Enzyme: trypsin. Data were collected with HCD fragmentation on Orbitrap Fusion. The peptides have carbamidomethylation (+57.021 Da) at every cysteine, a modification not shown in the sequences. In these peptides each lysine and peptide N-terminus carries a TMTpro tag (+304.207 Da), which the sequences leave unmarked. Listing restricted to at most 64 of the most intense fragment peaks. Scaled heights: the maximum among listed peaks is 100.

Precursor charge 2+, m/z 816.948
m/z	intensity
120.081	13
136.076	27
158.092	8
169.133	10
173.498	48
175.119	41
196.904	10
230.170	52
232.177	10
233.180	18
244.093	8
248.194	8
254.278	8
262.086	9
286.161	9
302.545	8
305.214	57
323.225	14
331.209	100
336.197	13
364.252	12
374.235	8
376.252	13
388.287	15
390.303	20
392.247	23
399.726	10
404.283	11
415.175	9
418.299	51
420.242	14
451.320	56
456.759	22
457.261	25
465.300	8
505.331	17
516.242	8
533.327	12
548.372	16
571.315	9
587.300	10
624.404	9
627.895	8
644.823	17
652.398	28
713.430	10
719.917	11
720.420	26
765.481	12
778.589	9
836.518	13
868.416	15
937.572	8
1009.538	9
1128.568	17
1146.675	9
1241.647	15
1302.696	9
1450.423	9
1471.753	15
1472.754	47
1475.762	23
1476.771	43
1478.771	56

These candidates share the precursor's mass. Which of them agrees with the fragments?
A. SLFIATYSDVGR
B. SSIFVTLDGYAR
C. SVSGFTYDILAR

A; SLFIATYSDVGR. Totals of matched b and y ions: 12 for A, 3 for B and 3 for C.

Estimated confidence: almost certain
Annotation:
  120.081 immonium F
  136.076 immonium Y
  158.092 y1-NH3
  175.119 y1
  305.214 tag ion
  331.209 y3
  364.252 a1
  392.247 b1
  505.331 b2
  516.242 y5-NH3
  624.404 a3
  652.398 b3
  765.481 b4
  836.518 b5
  868.416 y8
  937.572 b6
  1128.568 y10
  1241.647 y11
  1302.696 b9